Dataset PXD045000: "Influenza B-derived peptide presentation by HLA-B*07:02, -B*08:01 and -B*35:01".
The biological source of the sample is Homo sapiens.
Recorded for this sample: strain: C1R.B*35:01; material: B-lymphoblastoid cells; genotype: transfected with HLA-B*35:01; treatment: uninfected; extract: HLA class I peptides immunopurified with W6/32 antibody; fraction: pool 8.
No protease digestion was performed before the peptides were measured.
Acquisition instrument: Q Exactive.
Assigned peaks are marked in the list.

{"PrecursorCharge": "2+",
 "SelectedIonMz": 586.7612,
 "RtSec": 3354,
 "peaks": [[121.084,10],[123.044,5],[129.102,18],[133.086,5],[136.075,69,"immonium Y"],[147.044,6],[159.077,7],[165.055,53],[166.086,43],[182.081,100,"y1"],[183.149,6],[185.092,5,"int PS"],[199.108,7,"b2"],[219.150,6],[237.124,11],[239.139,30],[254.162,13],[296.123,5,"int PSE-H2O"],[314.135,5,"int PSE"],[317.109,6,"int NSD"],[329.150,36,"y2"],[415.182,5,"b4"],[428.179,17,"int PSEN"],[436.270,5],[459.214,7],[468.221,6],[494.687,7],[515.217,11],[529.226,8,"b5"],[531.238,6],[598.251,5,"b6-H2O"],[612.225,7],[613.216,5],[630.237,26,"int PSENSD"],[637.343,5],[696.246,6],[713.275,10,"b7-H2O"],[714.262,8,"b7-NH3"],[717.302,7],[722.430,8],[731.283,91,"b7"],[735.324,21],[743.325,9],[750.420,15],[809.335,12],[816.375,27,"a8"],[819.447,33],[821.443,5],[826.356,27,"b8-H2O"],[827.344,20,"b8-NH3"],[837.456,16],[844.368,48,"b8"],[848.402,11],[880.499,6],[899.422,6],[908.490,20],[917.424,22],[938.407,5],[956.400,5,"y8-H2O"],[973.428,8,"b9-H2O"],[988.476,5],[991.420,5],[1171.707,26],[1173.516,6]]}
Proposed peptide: TPSENSDLFY
Reliability: 99%
Error: +3.8 ppm
Cleavages seen: 6 of 9